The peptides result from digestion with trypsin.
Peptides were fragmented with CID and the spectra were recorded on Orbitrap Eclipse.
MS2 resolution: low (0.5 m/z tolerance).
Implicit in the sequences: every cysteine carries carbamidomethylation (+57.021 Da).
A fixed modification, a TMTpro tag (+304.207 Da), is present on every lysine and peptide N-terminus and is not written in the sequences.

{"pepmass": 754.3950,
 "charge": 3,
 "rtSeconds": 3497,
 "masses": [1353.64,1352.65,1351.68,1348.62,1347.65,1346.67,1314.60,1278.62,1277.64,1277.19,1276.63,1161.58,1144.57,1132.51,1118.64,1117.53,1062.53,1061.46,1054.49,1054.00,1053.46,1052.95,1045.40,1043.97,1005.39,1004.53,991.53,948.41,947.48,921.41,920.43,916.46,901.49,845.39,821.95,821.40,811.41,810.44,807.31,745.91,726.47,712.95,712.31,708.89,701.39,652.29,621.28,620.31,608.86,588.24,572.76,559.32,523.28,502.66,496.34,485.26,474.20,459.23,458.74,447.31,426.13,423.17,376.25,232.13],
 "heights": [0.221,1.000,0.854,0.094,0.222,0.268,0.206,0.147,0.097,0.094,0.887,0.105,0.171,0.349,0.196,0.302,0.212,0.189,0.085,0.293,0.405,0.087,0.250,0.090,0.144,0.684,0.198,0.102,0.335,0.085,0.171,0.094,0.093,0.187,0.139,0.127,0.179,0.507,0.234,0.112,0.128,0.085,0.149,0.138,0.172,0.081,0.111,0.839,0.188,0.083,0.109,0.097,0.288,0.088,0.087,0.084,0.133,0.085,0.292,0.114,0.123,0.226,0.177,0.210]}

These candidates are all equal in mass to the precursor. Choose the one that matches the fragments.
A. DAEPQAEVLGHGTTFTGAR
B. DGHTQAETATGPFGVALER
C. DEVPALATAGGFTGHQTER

Answer: A
Matches (b and y ions) = 20 for A, 7 for B and 3 for C.

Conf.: 90%
Explained peaks:
b3+ 620.31
y10+ 1004.53
y8+ 810.44
y9+ 947.48
y11+ 1117.53
b7+ 1045.40
b10+ 1314.60
y11+ M+1 1118.64
y12++ 608.86
b5+ 845.39
y8+ M+1 811.41
b8+ 1144.57
b15-H2O++ 920.43
y10+ M+1 1005.39
y14++ 708.89
y9++ 474.20
b11++ 726.47
y16++ 821.40
b12-H2O++ 745.91
b3+ M+1 621.28
y9+ M+1 948.41
y11++ 559.32
b6+ 916.46
b18++ 1043.97
y10++ 502.66
y6+ 652.29